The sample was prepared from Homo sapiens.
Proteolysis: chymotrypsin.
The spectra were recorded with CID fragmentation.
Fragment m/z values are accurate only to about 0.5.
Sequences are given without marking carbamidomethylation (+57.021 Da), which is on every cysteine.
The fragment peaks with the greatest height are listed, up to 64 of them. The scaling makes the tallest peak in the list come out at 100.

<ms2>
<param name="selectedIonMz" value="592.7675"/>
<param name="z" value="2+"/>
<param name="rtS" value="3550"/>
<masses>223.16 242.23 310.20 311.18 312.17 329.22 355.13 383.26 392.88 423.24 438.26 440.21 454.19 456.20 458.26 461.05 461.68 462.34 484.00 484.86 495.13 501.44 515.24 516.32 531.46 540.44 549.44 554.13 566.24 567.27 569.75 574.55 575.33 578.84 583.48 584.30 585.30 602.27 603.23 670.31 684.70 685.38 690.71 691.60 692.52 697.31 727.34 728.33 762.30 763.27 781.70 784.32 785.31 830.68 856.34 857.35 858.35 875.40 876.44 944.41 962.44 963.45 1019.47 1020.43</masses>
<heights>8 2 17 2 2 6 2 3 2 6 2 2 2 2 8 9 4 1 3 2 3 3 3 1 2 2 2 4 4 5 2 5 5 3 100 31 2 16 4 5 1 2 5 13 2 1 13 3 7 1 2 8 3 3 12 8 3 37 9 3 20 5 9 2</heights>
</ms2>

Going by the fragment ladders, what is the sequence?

The precursor is at m/z 592.7675, its charge is 2+, and its neutral mass is 1183.520 Da.

Here is the y series, read from the C-terminus and starting from water plus a proton (19.018):
y2 223.16: +204.14 = a gap (could be F + G, or G + M(+15.99), in either order)
y3 310.20: +87.04 = S
y4 423.24: +113.04 = L/I
y6 670.31: +247.07 = a gap (could be C(+57.02) + S, in either order)
y7 727.34: +57.03 = G
y8 856.34: +129.00 = E
Step from the last y ion to MH+: 328.19 = a gap (residues unknown)

b series (read from the N-terminus; start 1.007, a proton):
b2 242.23: +241.22 = a gap (could be K/Q + L/I, in either order)
b3 329.22: +86.99 = S
b4 458.26: +129.04 = E
b5 515.24: +56.98 = G
b6 602.27: +87.03 = S
b7 762.30: +160.03 = C(+57.02)
b8 875.40: +113.10 = L/I
b9 962.44: +87.04 = S
b10 1019.47: +57.03 = G
From the final b ion to the whole peptide (MH+ minus water): 147.05 = F

Together the steps give <241.22>SEGSCLSGF, with each open stretch written as its mass. Read L as L or I.

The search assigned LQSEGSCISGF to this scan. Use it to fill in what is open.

The gap of 241.22 is LQ, calculated 241.143.
The peptide's calculated mass is 1183.518 Da.

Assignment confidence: very strong
Ions assigned:
223.16 → y2
242.23 → b2
310.20 → y3
329.22 → b3
423.24 → y4
440.21 → b4-H2O
458.26 → b4
515.24 → b5
516.32 → b5 13C
602.27 → b6
603.23 → b6 13C
670.31 → y6
727.34 → y7
728.33 → y7 13C
762.30 → b7
763.27 → b7 13C
856.34 → y8
875.40 → b8
876.44 → b8 13C
944.41 → b9-H2O
962.44 → b9
963.45 → b9 13C
1019.47 → b10
1020.43 → b10 13C